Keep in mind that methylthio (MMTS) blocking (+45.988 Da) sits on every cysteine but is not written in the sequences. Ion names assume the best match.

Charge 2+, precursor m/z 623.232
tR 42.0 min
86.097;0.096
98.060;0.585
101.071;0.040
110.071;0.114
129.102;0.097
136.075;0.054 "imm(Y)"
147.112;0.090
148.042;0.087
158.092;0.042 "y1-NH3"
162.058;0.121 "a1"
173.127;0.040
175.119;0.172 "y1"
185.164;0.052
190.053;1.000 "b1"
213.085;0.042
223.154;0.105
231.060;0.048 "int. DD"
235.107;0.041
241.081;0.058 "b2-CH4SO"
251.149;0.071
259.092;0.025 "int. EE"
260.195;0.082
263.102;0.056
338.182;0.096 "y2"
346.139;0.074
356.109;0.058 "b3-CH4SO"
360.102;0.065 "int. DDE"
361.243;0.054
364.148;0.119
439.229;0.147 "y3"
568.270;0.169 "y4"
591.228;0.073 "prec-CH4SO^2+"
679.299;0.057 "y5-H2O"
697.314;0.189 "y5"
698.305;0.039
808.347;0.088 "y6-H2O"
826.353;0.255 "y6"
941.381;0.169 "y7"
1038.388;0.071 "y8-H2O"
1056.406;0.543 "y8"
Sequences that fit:
#1 (+42.01)-M(+15.99)DDEEETYR - very strong, 99%
Theoretical neutral mass: 1244.4503 Da
Matched intensity: 65%
Bonds covered: 8 of 8
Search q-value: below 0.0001
From protein: DNA-directed RNA polymerases I, II, and III subunit RPABC1 (POLR2E, P19388)
Organism: Homo sapiens
Order not shown by the fragments: none

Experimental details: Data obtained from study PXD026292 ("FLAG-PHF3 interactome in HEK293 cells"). This one is from Homo sapiens. The proteins underwent trypsin digestion. Spectra from Q Exactive, fragmentation method HCD.